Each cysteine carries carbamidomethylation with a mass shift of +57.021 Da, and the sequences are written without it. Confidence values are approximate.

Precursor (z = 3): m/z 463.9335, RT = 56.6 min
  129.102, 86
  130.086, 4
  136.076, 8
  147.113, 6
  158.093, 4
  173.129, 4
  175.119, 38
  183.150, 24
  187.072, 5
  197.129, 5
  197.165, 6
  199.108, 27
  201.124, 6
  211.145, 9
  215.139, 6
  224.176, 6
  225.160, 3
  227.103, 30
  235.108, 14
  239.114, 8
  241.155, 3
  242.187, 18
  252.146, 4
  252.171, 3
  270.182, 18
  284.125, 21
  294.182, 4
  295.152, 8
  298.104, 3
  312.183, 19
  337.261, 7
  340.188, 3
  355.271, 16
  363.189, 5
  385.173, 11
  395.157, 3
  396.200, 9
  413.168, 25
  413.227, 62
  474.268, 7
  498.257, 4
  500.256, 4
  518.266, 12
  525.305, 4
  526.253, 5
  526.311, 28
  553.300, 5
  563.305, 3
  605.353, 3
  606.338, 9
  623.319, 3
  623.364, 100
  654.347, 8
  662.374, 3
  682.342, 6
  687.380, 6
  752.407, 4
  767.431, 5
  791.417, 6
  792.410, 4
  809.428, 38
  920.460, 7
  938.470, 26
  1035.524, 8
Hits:
* LKLPEGEPITHR	0.98
Mods: none | Theoretical neutral mass: 1388.7776 Da | Error: +0.8 ppm | Matched intensity: 68% | Protein: Protein translocase subunit SecA (secA, Q8RI93) | Taxon: Fusobacterium nucleatum | Residues the ladder does not order: L1-K2, T10-H11
Assignments:
175.119,y(1) +R
413.227,y(3) +TH
526.311,y(4) +I
623.364,y(5) +P
752.407,y(6) +E
809.428,y(7) +G
938.470,y(8) +E
1035.524,y(9) +P
518.266,y(9)++
242.187,b(2) +LK
355.271,b(3) +L
767.431,b(7)
158.093,y(1)-NH3
295.152,y(2)-NH3
396.200,y(3)-NH3
605.353,y(5)-H2O
606.338,y(5)-NH3
791.417,y(7)-H2O
920.460,y(8)-H2O
224.176,b(2)-H2O
225.160,b(2)-NH3
337.261,b(3)-H2O
183.150,internal-LP-CO
187.072,internal-EG
197.129,internal-IT-H2O
199.108,internal-PE-CO
211.145,internal-LP
215.139,internal-IT
227.103,internal-PE
239.114,internal-TH
284.125,internal-PEG
340.188,internal-LPE
413.168,internal-PEGE

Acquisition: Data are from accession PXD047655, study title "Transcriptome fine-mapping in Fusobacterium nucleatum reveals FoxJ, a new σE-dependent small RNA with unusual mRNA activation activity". Sample species: Fusobacterium nucleatum subsp. nucleatum ATCC 23726. Conditions of this sample: strain: ATCC 23726; material: cells; genome: NZ_CP028109.1. Protease for the digest: trypsin. Instrument and fragmentation method: Orbitrap Fusion, HCD.